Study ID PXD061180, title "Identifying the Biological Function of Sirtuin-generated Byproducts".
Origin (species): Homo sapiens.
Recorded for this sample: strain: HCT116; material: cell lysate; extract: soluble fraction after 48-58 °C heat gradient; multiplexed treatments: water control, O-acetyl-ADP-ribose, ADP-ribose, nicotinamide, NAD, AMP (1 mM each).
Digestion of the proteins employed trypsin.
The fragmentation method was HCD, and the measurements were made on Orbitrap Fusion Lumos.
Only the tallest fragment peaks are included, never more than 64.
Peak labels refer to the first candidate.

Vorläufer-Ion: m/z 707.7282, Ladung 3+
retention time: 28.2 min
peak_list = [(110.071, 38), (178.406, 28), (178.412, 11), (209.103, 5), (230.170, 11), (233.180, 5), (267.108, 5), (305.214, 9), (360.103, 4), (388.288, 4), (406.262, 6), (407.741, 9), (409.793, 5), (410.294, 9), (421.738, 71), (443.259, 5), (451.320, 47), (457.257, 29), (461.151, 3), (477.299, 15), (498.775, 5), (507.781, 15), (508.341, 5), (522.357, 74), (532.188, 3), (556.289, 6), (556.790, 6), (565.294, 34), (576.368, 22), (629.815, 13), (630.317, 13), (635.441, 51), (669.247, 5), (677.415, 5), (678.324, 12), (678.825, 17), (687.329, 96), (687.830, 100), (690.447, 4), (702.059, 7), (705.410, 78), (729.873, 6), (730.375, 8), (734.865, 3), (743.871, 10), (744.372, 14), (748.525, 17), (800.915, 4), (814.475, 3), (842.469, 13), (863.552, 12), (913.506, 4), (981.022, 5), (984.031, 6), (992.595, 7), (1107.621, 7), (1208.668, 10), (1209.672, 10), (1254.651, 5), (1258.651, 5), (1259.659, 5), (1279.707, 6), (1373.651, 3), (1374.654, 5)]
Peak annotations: 687.830 -> b10++ isotope, 687.329 -> b10++, 705.410 -> b4, 522.357 -> y2, 421.738 -> b5++, 635.441 -> y3, 451.320 -> y1, 110.071 -> imm H, 565.294 -> b8++, 457.257 -> b6++, 576.368 -> b3, 748.525 -> y4, 678.825 -> b10-H2O++ isotope, 507.781 -> b7++, 477.299 -> b2, 744.372 -> b11++ isotope, 630.317 -> b9++ isotope, 629.815 -> b9++, 842.469 -> b5, 678.324 -> b10-H2O++, 863.552 -> y5, 743.871 -> b11++, 1209.672 -> y8 isotope, 1208.668 -> y8, 305.214 -> intact tag, 702.059 -> prec-NH3+++, 1107.621 -> y7, 992.595 -> y6, 406.262 -> b1, 556.790 -> b8-H2O++ isotope, 556.289 -> b8-H2O++, 1279.707 -> y9, 498.775 -> b7-H2O++, 209.103 -> internal-HA, 267.108 -> internal-EH, 677.415 -> a4, 1374.654 -> b10 isotope, 913.506 -> b6, 360.103 -> internal-DED, 1373.651 -> b10, 461.151 -> internal-TDED, 814.475 -> a5, 734.865 -> b11-H2O++
Possible sequences:
1) (tmtpro)-TAVEHATDEDILAK(tmtpro), probability 0.99
Mods: a TMTpro tag on the N-terminus and a TMTpro tag on K14
Elemental formula: C80[13C]14H155N19[15N]4O31
Intensity explained: 86%
Bonds covered: 13 of 13
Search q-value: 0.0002